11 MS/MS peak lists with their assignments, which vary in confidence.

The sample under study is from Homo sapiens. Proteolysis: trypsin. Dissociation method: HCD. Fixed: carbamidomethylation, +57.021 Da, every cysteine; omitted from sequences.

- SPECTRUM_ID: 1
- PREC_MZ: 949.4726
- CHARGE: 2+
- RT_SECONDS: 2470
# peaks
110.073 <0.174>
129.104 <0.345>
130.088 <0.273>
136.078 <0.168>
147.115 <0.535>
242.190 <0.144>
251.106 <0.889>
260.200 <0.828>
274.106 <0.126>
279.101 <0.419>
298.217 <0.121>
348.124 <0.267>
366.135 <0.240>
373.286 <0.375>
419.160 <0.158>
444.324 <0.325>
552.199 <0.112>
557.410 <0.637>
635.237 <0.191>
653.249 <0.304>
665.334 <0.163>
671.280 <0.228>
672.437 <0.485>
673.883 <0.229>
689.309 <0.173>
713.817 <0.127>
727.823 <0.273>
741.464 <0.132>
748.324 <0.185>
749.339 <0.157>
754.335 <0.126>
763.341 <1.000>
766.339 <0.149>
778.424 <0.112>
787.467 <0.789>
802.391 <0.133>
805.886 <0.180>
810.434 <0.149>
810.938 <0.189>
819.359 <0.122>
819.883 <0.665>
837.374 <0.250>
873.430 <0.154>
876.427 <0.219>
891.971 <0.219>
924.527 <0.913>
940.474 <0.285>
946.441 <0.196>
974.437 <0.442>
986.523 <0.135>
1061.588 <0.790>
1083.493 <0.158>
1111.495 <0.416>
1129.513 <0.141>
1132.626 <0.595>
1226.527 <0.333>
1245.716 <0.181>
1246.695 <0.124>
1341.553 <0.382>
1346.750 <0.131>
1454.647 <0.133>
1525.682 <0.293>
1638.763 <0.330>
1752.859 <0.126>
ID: DYSADTLAHHN[Deamidated]DIALLK [secure]
Explained intensity: 90%; Taxon: Homo sapiens; Precursor neutral mass: 1896.931 Da
Peaks accounted for: [(147.115, "y1"), (260.200, "y2"), (373.286, "y3"), (444.324, "y4"), (557.410, "y5"), (672.437, "y6"), (787.467, "y7"), (924.527, "y8"), (1061.588, "y9"), (1132.626, "y10"), (1245.716, "y11"), (1346.750, "y12"), (673.883, "y12++"), (810.434, "y15++"), (891.971, "y16++"), (279.101, "b2"), (366.135, "b3"), (552.199, "b5"), (653.249, "b6"), (766.339, "b7"), (837.374, "b8"), (974.437, "b9"), (1111.495, "b10"), (1226.527, "b11"), (1341.553, "b12"), (671.280, "b12++"), (1454.647, "b13"), (727.823, "b13++"), (1525.682, "b14"), (763.341, "b14++"), (1638.763, "b15"), (819.883, "b15++"), (876.427, "b16++"), (129.104, "y1-H2O"), (130.088, "y1-NH3"), (242.190, "y2-H2O"), (348.124, "b3-H2O"), (419.160, "b4-H2O"), (635.237, "b6-H2O"), (748.324, "b7-H2O"), (819.359, "b8-H2O"), (754.335, "b14-H2O++"), (251.106, "a2"), (946.441, "a9"), (1083.493, "a10"), (940.474, "precursor-H2O++"), (274.106, "SAD internal"), (298.217, "IAL internal"), (110.073, "H immonium"), (136.078, "Y immonium"), (810.938, "y15++ 13C")]

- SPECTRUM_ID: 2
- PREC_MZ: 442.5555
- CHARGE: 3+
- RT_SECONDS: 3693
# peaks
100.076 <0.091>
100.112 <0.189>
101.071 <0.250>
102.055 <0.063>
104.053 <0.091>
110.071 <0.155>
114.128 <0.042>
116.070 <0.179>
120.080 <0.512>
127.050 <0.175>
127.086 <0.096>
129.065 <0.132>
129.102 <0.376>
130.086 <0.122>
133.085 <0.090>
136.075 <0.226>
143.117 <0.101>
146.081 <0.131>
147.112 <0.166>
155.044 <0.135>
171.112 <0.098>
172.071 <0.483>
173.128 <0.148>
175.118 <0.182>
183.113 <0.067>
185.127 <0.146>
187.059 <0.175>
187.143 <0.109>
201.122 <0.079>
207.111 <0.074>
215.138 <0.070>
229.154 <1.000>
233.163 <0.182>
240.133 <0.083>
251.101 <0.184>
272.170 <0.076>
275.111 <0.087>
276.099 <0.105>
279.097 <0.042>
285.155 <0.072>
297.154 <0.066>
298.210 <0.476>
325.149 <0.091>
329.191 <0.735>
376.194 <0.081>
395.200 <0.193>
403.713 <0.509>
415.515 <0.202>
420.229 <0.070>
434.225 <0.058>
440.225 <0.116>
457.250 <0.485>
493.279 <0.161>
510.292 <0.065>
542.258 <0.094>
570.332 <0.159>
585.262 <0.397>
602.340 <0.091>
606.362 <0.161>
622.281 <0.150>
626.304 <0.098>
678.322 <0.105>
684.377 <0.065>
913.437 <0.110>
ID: GNLGAGN[Deamidated]GNLQGPR [secure]
Explained intensity: 32%; Taxon: Homo sapiens; Precursor neutral mass: 1324.645 Da
Peaks accounted for: [(175.118, "y1"), (272.170, "y2"), (329.191, "y3"), (457.250, "y4"), (570.332, "y5"), (684.377, "y6"), (913.437, "y9"), (172.071, "b2"), (285.155, "b3"), (585.262, "b7"), (440.225, "y4-NH3"), (626.304, "y13-NH3++"), (155.044, "b2-NH3"), (325.149, "b4-NH3"), (395.200, "b5-H2O"), (101.071, "Q immonium")]

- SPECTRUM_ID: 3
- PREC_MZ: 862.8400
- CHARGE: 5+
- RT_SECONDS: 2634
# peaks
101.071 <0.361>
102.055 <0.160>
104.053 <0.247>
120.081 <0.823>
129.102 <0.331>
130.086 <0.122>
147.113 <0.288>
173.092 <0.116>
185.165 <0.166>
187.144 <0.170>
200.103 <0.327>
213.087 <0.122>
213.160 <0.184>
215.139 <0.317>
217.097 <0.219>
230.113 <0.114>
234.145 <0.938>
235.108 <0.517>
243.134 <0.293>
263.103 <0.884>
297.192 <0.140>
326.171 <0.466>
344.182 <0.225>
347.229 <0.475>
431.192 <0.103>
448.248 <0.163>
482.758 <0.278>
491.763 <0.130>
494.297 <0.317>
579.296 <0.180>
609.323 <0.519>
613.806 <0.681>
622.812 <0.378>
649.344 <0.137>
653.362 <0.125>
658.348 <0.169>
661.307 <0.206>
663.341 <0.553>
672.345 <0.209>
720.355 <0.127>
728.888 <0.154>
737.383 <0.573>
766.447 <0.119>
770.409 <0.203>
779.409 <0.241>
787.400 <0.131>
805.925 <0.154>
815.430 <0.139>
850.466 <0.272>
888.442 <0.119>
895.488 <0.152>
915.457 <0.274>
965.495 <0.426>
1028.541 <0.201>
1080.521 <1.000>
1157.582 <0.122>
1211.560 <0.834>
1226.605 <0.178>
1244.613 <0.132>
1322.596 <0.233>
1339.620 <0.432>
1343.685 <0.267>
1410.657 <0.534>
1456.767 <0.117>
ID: FDPAKLDQIESVITATSANTQLVLETLAQMDDLQDFLSK with an M+1 precursor [uncertain]; alternatively FDPAKLDQIESVITATSAN[Deamidated]TQLVLETLAQMDDLQDFLSK [outside chance]; alternatively FDPAKLDQIESVITATSANTQ[Deamidated]LVLETLAQMDDLQDFLSK [outside chance]
Taxon: Homo sapiens; Precursor neutral mass: 4309.164 Da (M+1 peak)
Peaks accounted for (top candidate): [(147.113, "y1"), (234.145, "y2"), (347.229, "y3"), (494.297, "y4"), (609.323, "y5"), (737.383, "y6"), (850.466, "y7"), (965.495, "y8"), (1080.521, "y9"), (1211.560, "y10"), (1339.620, "y11"), (1410.657, "y12"), (263.103, "b2"), (431.192, "b4"), (787.400, "b7"), (915.457, "b8"), (1028.541, "b9"), (1157.582, "b10"), (579.296, "b10++"), (1244.613, "b11"), (622.812, "b11++"), (1343.685, "b12"), (672.345, "b12++"), (1456.767, "b13"), (728.888, "b13++"), (779.409, "b14++"), (129.102, "y1-H2O"), (130.086, "y1-NH3"), (720.355, "y6-NH3"), (1322.596, "y11-NH3"), (661.307, "y11-H2O++"), (1226.605, "b11-H2O"), (613.806, "b11-H2O++"), (663.341, "b12-H2O++"), (770.409, "b14-H2O++"), (805.925, "b15-H2O++"), (235.108, "a2"), (173.092, "TA internal"), (185.165, "VI-CO internal"), (187.144, "IT-CO internal"), (200.103, "AQ internal"), (213.087, "DP internal"), (213.160, "VI internal"), (215.139, "IT internal"), (230.113, "TQ internal"), (243.134, "IE internal"), (297.192, "PAK internal"), (326.171, "LET-H2O internal"), (344.182, "LET internal"), (653.362, "PAKLDQ internal"), (101.071, "Q immonium"), (102.055, "E immonium"), (104.053, "M immonium"), (120.081, "F immonium")]

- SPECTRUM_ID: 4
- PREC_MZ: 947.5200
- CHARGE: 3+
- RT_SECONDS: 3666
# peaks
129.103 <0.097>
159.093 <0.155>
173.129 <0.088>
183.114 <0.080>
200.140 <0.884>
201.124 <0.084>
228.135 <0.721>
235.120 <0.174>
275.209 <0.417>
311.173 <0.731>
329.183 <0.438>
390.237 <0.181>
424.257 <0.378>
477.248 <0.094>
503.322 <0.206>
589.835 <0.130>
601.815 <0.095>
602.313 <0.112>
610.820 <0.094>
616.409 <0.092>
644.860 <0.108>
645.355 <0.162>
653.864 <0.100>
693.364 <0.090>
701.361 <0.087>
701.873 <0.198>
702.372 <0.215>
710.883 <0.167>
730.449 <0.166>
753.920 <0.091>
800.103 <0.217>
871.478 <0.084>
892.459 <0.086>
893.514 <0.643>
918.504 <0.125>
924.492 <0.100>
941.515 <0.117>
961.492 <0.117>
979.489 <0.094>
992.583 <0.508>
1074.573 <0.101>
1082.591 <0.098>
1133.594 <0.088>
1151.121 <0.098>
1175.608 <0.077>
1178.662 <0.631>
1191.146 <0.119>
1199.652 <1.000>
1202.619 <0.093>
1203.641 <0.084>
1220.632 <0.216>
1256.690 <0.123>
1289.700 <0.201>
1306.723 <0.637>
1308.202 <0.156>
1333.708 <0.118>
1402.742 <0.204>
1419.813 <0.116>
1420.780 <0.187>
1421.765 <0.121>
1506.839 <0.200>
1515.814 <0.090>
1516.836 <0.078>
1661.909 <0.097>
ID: NITLPHLESQSLSIQWVYNILDKK with an M+1 precursor [probable]
Explained intensity: 87%; Taxon: Homo sapiens; Precursor neutral mass: 2839.538 Da (M+1 peak)
Peaks accounted for: [(275.209, "y2"), (390.237, "y3"), (503.322, "y4"), (616.409, "y5"), (730.449, "y6"), (893.514, "y7"), (992.583, "y8"), (1178.662, "y9"), (589.835, "y9++"), (1306.723, "y10"), (653.864, "y10++"), (1419.813, "y11"), (1506.839, "y12"), (753.920, "y12++"), (1082.591, "y18++"), (1151.121, "y19++"), (1199.652, "y20++"), (871.478, "y22+++"), (228.135, "b2"), (329.183, "b3"), (918.504, "b8"), (1133.594, "b10"), (1220.632, "b11"), (610.820, "b11++"), (1333.708, "b12"), (710.883, "b13++"), (1661.909, "b15"), (924.492, "b16++"), (129.103, "y1-H2O"), (1289.700, "y10-NH3"), (644.860, "y10-H2O++"), (645.355, "y10-NH3++"), (311.173, "b3-H2O"), (424.257, "b4-H2O"), (1202.619, "b11-H2O"), (601.815, "b11-H2O++"), (1402.742, "b13-H2O"), (701.873, "b13-H2O++"), (702.372, "b13-NH3++"), (1515.814, "b14-H2O"), (200.140, "a2"), (941.515, "precursor-NH3+++"), (173.129, "SL-CO internal"), (183.114, "SL-H2O internal"), (201.124, "SL internal"), (235.120, "PH internal"), (477.248, "PHLE internal"), (159.093, "W immonium"), (602.313, "b11-H2O++ 13C")]

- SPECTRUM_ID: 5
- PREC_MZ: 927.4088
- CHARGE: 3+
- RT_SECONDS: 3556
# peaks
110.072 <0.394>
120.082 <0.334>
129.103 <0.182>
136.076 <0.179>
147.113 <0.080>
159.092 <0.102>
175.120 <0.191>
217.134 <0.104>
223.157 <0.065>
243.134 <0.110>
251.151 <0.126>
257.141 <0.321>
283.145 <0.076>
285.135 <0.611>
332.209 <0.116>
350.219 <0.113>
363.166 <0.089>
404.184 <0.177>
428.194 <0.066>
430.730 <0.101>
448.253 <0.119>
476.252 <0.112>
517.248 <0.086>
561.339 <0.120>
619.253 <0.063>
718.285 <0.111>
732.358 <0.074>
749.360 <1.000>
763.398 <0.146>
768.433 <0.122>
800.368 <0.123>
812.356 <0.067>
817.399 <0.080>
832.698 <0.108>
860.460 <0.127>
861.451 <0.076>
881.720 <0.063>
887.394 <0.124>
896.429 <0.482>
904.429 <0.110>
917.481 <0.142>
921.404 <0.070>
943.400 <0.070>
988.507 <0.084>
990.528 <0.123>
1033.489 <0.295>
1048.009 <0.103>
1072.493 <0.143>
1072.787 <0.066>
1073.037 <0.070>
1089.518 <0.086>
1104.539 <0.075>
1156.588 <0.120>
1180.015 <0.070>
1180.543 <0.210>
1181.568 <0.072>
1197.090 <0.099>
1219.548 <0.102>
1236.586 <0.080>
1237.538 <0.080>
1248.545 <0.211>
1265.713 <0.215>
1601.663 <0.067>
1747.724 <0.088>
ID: HFHENFYFDESFFHFPFNSER [probable]
Explained intensity: 51%; Taxon: Homo sapiens; Precursor neutral mass: 2779.205 Da
Peaks accounted for: [(175.120, "y1"), (749.360, "y6"), (896.429, "y7"), (1033.489, "y8"), (517.248, "y8++"), (1180.015, "y18++"), (1248.545, "y19++"), (832.698, "y19+++"), (881.720, "y20+++"), (285.135, "b2"), (812.356, "b6"), (619.253, "b9++"), (1747.724, "b13"), (404.184, "b3-H2O"), (718.285, "b11-H2O++"), (257.141, "a2"), (921.404, "precursor-H2O+++"), (110.072, "H immonium"), (120.082, "F immonium"), (136.076, "Y immonium")]

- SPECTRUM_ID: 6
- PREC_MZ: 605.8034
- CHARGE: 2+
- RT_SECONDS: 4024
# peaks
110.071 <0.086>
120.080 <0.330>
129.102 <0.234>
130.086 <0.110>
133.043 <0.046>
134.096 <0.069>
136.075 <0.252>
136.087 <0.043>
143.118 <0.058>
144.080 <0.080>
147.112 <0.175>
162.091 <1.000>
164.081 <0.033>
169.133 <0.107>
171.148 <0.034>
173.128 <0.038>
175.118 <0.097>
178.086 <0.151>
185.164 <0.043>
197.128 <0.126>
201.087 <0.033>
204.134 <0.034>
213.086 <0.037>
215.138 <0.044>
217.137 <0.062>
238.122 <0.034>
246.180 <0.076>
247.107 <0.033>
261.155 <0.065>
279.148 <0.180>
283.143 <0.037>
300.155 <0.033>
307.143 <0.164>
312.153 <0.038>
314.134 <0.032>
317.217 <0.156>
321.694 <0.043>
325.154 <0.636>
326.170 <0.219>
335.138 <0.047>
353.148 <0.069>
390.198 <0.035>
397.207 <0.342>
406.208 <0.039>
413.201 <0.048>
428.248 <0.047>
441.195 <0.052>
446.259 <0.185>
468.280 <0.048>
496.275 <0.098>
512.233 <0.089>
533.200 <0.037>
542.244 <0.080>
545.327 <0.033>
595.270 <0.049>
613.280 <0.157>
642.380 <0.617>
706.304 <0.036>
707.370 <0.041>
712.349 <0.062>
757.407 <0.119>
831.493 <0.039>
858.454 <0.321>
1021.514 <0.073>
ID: [Acetyl]-FYTDPVEAVK [secure]
Explained intensity: 73%; Taxon: Homo sapiens; Precursor neutral mass: 1209.592 Da
Peaks accounted for: [(147.112, "y1"), (246.180, "y2"), (317.217, "y3"), (446.259, "y4"), (545.327, "y5"), (642.380, "y6"), (321.694, "y6++"), (757.407, "y7"), (858.454, "y8"), (1021.514, "y9"), (353.148, "b2"), (129.102, "y1-H2O"), (130.086, "y1-NH3"), (428.248, "y4-H2O"), (335.138, "b2-H2O"), (162.091, "a1"), (325.154, "a2"), (169.133, "PV-CO internal"), (197.128, "PV internal"), (201.087, "EA internal"), (213.086, "DP internal"), (300.155, "VEA internal"), (312.153, "DPV internal"), (314.134, "TDP internal"), (326.170, "PVE internal"), (397.207, "PVEA internal"), (413.201, "TDPV internal"), (441.195, "DPVE internal"), (496.275, "PVEAV internal"), (120.080, "F immonium"), (136.075, "Y immonium")]

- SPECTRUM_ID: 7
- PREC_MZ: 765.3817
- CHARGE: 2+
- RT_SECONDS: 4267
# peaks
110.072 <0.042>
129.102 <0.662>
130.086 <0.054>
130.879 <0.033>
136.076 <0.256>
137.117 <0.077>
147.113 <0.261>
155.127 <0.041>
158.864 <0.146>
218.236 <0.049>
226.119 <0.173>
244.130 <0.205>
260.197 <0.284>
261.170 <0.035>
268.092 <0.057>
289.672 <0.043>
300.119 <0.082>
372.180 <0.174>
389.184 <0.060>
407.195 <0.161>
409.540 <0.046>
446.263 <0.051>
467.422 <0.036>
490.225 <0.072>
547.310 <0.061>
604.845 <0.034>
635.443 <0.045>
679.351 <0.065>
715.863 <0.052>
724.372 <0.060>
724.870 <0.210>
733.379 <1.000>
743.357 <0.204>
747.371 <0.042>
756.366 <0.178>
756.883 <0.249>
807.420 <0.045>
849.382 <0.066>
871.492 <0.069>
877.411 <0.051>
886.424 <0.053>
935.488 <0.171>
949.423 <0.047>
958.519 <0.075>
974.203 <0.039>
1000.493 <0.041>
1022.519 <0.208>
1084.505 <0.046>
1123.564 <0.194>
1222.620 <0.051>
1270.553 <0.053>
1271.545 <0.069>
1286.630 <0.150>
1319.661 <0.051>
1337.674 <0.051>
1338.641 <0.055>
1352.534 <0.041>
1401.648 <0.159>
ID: KDYTSGAM[Oxidation]LTGELK [secure]
Explained intensity: 67%; Taxon: Homo sapiens; Precursor neutral mass: 1528.749 Da
Peaks accounted for: [(147.113, "y1"), (260.197, "y2"), (446.263, "y4"), (547.310, "y5"), (807.420, "y7"), (935.488, "y9"), (1022.519, "y10"), (1123.564, "y11"), (1286.630, "y12"), (1401.648, "y13"), (244.130, "b2"), (407.195, "b3"), (1084.505, "b10"), (1270.553, "b12"), (129.102, "y1-H2O"), (130.086, "y1-NH3"), (871.492, "y9-CH4SO"), (958.519, "y10-CH4SO"), (226.119, "b2-H2O"), (389.184, "b3-H2O"), (490.225, "b4-H2O"), (733.379, "precursor-CH4SO++"), (756.366, "precursor-H2O++"), (136.076, "Y immonium"), (1271.545, "b12 13C")]

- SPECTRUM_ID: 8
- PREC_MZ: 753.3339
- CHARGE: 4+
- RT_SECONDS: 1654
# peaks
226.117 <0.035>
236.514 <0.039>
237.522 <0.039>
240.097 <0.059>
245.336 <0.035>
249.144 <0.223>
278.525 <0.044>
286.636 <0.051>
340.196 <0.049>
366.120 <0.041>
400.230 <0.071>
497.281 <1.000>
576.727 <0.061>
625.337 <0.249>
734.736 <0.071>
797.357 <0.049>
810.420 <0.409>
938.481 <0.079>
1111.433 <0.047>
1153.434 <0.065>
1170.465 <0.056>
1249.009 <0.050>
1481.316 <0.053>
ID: QPREDGNEEDKENQGDETQGQQPPQR with an M+1 precursor [probable]
Explained intensity: 80%; Taxon: Homo sapiens; Precursor neutral mass: 3009.306 Da (M+1 peak)
Peaks accounted for: [(400.230, "y3"), (497.281, "y4"), (249.144, "y4++"), (625.337, "y5"), (810.420, "y7"), (938.481, "y8"), (226.117, "b2"), (797.357, "b7"), (1170.465, "b10"), (1153.434, "b10-NH3"), (576.727, "b10-H2O++")]

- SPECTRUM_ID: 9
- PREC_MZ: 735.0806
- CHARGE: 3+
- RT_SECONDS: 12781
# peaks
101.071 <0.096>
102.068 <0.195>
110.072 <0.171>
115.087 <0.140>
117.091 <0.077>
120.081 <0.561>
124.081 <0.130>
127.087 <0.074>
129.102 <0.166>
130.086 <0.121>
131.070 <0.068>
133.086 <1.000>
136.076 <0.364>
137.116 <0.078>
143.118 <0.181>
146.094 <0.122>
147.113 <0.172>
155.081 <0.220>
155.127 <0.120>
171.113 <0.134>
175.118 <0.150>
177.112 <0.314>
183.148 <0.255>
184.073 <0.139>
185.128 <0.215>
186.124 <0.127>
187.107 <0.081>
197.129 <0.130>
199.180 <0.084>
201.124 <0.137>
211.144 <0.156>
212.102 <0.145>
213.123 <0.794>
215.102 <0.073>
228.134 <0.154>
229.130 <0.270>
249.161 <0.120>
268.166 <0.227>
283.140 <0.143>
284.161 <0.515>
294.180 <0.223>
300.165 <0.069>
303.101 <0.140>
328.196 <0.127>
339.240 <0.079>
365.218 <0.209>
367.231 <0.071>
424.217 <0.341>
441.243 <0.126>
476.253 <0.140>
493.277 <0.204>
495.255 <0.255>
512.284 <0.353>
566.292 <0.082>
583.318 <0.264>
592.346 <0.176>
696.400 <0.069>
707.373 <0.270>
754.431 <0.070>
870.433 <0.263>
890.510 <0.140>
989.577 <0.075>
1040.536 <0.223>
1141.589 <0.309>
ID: [Carbamyl]-AVARAALGPLVTGLYDVQAFK [probable]
Explained intensity: 31%; Taxon: Homo sapiens; Precursor neutral mass: 2202.220 Da
Peaks accounted for: [(147.113, "y1"), (294.180, "y2"), (365.218, "y3"), (493.277, "y4"), (592.346, "y5"), (707.373, "y6"), (870.433, "y7"), (1040.536, "y9"), (1141.589, "y10"), (129.102, "y1-H2O"), (130.086, "y1-NH3"), (476.253, "y4-NH3"), (186.124, "a2"), (268.166, "LGP internal"), (367.231, "GPLV internal"), (101.071, "Q immonium"), (120.081, "F immonium"), (136.076, "Y immonium")]

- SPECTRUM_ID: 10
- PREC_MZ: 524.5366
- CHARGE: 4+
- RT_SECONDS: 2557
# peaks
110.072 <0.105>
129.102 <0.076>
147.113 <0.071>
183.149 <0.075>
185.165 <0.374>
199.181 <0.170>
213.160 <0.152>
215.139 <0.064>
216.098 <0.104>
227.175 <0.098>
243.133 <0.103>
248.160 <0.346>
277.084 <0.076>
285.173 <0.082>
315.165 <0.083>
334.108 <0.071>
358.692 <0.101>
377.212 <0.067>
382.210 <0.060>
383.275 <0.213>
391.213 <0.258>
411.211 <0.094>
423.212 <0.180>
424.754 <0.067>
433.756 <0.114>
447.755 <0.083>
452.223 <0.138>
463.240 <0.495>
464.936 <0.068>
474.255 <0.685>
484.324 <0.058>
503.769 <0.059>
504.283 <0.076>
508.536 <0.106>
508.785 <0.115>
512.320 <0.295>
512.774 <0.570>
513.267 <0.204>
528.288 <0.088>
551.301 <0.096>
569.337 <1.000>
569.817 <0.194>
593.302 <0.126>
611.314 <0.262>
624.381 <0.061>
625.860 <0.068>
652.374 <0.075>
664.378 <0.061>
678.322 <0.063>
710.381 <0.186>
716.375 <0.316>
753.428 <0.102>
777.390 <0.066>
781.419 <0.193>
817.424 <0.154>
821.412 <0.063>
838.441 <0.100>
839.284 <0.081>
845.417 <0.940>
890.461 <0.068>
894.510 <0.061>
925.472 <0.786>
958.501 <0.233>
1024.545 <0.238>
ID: RLLEGM[Oxidation]ELIVSQVHPETK [secure]
Explained intensity: 83%; Taxon: Homo sapiens; Precursor neutral mass: 2094.117 Da
Peaks accounted for: [(147.113, "y1"), (248.160, "y2"), (474.255, "y4"), (611.314, "y5"), (710.381, "y6"), (838.441, "y7"), (925.472, "y8"), (463.240, "y8++"), (1024.545, "y9"), (512.774, "y9++"), (625.860, "y11++"), (383.275, "b3"), (512.320, "b4"), (569.337, "b5"), (285.173, "b5++"), (716.375, "b6"), (358.692, "b6++"), (845.417, "b7"), (423.212, "b7++"), (958.501, "b8"), (129.102, "y1-H2O"), (593.302, "y5-H2O"), (821.412, "y7-NH3"), (411.211, "y7-NH3++"), (503.769, "y9-H2O++"), (652.374, "b6-CH4SO"), (781.419, "b7-CH4SO"), (484.324, "a4"), (817.424, "a7"), (508.536, "precursor-CH4SO++++"), (185.165, "IV-CO internal"), (199.181, "LL-CO internal"), (213.160, "IV internal"), (215.139, "LE-CO internal"), (216.098, "SQ internal"), (227.175, "LL internal"), (243.133, "LE internal"), (277.084, "M[Oxidation]E internal"), (315.165, "VSQ internal"), (334.108, "EGM[Oxidation] internal"), (452.223, "SQVH internal"), (110.072, "H immonium"), (508.785, "precursor-CH4SO++++ 13C")]

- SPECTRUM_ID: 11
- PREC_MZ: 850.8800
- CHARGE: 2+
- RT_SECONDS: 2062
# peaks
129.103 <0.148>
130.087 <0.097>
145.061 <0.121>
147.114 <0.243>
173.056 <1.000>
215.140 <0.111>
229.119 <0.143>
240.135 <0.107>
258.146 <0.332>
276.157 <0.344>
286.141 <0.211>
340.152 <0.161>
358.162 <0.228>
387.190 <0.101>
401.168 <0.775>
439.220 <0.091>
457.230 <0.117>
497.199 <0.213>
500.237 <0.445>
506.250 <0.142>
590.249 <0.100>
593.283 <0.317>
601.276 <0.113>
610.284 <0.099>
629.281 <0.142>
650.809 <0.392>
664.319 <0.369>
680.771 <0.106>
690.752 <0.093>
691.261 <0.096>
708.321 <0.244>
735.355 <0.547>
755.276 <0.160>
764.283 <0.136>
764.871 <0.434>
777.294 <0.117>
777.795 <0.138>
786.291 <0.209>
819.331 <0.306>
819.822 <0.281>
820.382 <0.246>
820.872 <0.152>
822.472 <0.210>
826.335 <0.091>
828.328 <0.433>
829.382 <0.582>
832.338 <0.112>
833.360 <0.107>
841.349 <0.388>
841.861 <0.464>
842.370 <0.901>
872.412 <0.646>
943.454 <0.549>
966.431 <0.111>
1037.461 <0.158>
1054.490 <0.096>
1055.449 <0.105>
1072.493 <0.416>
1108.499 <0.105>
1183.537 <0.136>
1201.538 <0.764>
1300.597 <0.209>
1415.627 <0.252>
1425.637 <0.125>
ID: [Carbamyl]-ELDVEEAHAASTEEK [probable]
Explained intensity: 69%; Taxon: Homo sapiens; Precursor neutral mass: 1699.745 Da
Peaks accounted for: [(147.114, "y1"), (276.157, "y2"), (506.250, "y4"), (593.283, "y5"), (664.319, "y6"), (735.355, "y7"), (872.412, "y8"), (943.454, "y9"), (1072.493, "y10"), (1201.538, "y11"), (601.276, "y11++"), (1300.597, "y12"), (650.809, "y12++"), (1415.627, "y13"), (708.321, "y13++"), (764.871, "y14++"), (173.056, "b1"), (286.141, "b2"), (401.168, "b3"), (500.237, "b4"), (629.281, "b5"), (966.431, "b8"), (1037.461, "b9"), (1108.499, "b10"), (1425.637, "b13"), (129.103, "y1-H2O"), (130.087, "y1-NH3"), (387.190, "y3-H2O"), (1054.490, "y10-H2O"), (1183.537, "y11-H2O"), (145.061, "a1"), (258.146, "a2"), (842.370, "precursor-NH3++"), (229.119, "LD internal"), (340.152, "VEE-H2O internal"), (358.162, "VEE internal"), (457.230, "LDVE internal")]